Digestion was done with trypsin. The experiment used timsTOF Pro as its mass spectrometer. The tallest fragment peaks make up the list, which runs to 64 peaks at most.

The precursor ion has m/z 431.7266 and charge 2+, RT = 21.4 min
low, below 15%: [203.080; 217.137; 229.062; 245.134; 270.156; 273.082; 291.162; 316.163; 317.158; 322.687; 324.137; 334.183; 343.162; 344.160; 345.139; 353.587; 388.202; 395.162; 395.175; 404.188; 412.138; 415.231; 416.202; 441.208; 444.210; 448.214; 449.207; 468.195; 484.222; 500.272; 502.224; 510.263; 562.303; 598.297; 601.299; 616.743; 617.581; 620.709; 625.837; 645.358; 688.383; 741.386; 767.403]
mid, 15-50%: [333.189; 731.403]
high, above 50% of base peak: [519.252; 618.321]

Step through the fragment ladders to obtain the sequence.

Since the precursor at m/z 431.7266 has charge 2+, its neutral mass is 861.439 Da.

The y series goes from the C-terminus, and its starting value is water plus a proton (19.018):
y? 333.189: +314.171 = a gap, perhaps K + W
y? 448.214: +115.025 = D
y? 519.252: +71.038 = A
y? 618.321: +99.069 = V
y? 731.403: +113.082 = L/I
How far from the last y ion to MH+? 131.04 = M

What the steps support is MLVAD[314.171 Da]; they leave the rest open. Any L could be I.

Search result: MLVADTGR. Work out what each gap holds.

314.171: TGR, 314.170 by calculation
Total: 861.438 Da calculated, 861.439 Da from the precursor.

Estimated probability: 99%
Peak labels: y3 (333.189); y4 (448.214); y5 (519.252); y6 (618.321); y7 (731.403); b2 (245.134); y3-NH3 (316.163); y5-NH3 (502.224); y6-NH3 (601.299); a2 (217.137); internal-ADTG (345.139)